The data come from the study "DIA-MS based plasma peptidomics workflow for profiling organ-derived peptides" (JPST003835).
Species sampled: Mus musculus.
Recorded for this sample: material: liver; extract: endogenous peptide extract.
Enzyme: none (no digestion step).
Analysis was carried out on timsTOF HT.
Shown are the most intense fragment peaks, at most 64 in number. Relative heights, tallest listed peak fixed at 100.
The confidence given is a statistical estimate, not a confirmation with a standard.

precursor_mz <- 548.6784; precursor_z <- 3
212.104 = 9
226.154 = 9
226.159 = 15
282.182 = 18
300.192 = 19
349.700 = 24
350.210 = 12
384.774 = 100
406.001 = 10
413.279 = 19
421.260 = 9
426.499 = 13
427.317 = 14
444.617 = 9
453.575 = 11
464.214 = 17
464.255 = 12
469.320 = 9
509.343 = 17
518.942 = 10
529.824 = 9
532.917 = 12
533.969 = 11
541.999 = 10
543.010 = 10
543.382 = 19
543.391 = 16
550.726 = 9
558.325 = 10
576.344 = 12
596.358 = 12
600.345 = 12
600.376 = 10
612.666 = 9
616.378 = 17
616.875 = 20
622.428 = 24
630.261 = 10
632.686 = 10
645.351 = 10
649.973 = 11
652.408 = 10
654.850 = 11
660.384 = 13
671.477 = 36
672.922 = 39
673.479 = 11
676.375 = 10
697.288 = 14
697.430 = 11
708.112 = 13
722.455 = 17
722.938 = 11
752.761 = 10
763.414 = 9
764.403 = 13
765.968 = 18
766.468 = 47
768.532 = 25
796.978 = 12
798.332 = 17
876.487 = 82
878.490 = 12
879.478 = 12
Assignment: LSVLYKGDPKAVLLK
Probability: 99%
Not ruled out: none
Formula: C78H134N18O20
Calculated mass: 1643.0022 Da
Precursor mass error: +6.8 ppm
Explained intensity: 45%
Backbone bonds with an ion: 8 of 14
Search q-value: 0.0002
Source protein: Synaptobrevin homolog YKT6 (Ykt6, Q9CQW1)
Position in protein: 6-20
Order not shown by the fragments: K6-D8, A11-K15
Fragment matches:
| m/z | ion |
|---|---|
| 384.774 | y7 2+ |
| 876.487 | b8 |
| 672.922 | y12 2+ |
| 671.477 | y6 |
| 768.532 | y7 |
| 616.875 | y11 2+ isotope |
| 300.192 | b3 |
| 413.279 | b4 |
| 765.968 | y14 2+ |
| 282.182 | b3-H2O |
| 722.455 | y13 2+ |
| 616.378 | y11 2+ |
| 464.214 | internal YKGD |
| 543.391 | y5 |
| 576.344 | b5 |
| 543.010 | precursor-NH3 3+ |
| 558.325 | b5-H2O |
| 226.154 | internal PK |